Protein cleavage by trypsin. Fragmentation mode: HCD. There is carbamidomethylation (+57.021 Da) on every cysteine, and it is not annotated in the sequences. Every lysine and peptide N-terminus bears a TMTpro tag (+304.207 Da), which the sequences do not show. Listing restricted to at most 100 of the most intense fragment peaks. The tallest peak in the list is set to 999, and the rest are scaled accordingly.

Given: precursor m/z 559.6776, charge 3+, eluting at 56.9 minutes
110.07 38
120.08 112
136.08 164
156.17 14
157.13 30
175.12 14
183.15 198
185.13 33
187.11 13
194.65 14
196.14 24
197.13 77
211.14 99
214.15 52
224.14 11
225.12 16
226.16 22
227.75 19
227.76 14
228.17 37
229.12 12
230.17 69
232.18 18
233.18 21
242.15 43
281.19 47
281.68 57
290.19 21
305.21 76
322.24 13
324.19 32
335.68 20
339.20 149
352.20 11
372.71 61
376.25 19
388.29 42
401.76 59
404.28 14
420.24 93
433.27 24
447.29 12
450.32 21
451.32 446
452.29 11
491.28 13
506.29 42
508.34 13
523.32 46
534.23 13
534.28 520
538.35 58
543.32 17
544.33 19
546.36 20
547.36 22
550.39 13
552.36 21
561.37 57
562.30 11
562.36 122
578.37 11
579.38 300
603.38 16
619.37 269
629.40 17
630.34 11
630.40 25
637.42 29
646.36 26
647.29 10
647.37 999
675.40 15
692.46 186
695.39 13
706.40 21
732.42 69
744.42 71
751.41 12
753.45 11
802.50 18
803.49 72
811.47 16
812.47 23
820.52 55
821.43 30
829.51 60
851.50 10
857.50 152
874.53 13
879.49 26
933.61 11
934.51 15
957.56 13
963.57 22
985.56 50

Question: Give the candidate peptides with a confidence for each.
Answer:
1. DNLPIQIQK [99%]

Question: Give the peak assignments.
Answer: 183.15 = internal LP-CO, 211.14 = internal LP, 214.15 = internal IQ-CO, 226.16 = y1²⁺, 242.15 = internal IQ, 281.68 = y2-NH3²⁺, 290.19 = y2²⁺, 305.21 = cleaved tag, 339.20 = internal PIQ, 420.24 = b1, 451.32 = y1, 452.29 = internal LPIQ, 506.29 = a2, 534.28 = b2, 561.37 = y2-H2O, 562.36 = y2-NH3, 579.38 = y2, 619.37 = a3, 629.40 = y8²⁺, 630.34 = b3-NH3, 647.37 = b3, 692.46 = y3, 744.42 = b4, 802.50 = y4-H2O, 803.49 = y4-NH3, 820.52 = y4, 829.51 = a5, 857.50 = b5, 933.61 = y5, 985.56 = b6

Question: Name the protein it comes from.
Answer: Spermatid perinuclear RNA-binding protein (STRBP, Q96SI9), residues 123 to 131.